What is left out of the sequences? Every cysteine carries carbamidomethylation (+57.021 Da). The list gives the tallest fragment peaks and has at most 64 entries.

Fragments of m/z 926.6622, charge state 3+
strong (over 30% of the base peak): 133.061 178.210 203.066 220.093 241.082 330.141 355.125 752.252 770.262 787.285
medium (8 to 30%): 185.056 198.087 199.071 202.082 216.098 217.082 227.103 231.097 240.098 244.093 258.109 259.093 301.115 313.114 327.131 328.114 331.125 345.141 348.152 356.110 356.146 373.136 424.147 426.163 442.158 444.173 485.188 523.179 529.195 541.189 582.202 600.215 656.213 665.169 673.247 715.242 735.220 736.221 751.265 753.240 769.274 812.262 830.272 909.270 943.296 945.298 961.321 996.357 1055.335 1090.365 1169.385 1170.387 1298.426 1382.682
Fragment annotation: no ion series assigned
Top hit: no peptide assigned

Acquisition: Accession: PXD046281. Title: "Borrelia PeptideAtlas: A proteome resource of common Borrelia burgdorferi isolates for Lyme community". Origin (species): Borreliella burgdorferi. Sample conditions: run type: fraction series; strain: B31-5A4; extract: total proteome, high pH reversed-phase fractionation; fraction: fraction 2.